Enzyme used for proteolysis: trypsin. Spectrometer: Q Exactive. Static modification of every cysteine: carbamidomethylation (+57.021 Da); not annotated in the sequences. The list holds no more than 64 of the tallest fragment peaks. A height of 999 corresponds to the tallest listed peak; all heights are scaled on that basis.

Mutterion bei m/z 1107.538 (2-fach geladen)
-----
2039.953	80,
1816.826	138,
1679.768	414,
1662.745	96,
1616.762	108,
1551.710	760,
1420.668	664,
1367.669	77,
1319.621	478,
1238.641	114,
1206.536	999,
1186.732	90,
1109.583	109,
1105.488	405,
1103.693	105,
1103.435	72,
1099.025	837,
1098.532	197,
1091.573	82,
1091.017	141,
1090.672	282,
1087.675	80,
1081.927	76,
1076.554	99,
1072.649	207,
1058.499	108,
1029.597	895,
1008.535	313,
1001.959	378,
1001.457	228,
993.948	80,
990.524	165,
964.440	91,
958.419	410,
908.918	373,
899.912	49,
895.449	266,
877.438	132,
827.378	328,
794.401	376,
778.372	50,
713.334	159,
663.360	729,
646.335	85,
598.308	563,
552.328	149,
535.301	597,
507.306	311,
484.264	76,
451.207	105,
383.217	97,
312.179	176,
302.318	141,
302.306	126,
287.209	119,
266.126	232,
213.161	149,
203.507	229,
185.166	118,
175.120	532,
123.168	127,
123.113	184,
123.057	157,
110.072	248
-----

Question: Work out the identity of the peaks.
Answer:
| m/z | ion |
|---|---|
| 175.120 | y1 +R |
| 312.179 | y2 +H |
| 383.217 | y3 +A |
| 484.264 | y4 +T |
| 598.308 | y5 +N |
| 713.334 | y6 +D |
| 827.378 | y7 +N |
| 958.419 | y8 +M |
| 1105.488 | y9 +F |
| 1206.536 | y10 +T |
| 1319.621 | y11 +I |
| 1420.668 | y12 +T |
| 1551.710 | y13 +M |
| 1679.768 | y14 +Q |
| 1816.826 | y15 +H |
| 908.918 | y15++ |
| 1001.457 | y17++ +GQ |
| 213.161 | b2 +VL |
| 535.301 | b5 +GQH |
| 663.360 | b6 +Q |
| 794.401 | b7 +M |
| 895.449 | b8 +T |
| 1008.535 | b9 +I |
| 1109.583 | b10 +T |
| 1616.762 | b14 |
| 2039.953 | b18 |
| 1662.745 | y14-NH3 |
| 899.912 | y15-H2O++ |
| 964.440 | y16-NH3++ |
| 646.335 | b6-NH3 |
| 877.438 | b8-H2O |
| 990.524 | b9-H2O |
| 1091.573 | b10-H2O |
| 1238.641 | b11-H2O |
| 185.166 | a2 |
| 507.306 | a5 |
| 1098.532 | precursor-H2O++ |
| 1099.025 | precursor-NH3++ |
| 266.126 | int. QH |
| 451.207 | int. GQHQ |
| 110.072 | imm. H |
| 1001.959 | y17++ isotope |

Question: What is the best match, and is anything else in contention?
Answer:
- VLGQHQMTITFMNDNTAHR [0.99]

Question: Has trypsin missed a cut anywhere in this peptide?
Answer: No.

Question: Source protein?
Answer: Zona pellucida sperm-binding protein 2 (ZP2, Q9BH10), residues 106 to 124.

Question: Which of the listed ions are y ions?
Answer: y1, y2, y3, y4, y5, y6, y7, y8, y9, y10, y11, y12, y13, y14, y15 and y17.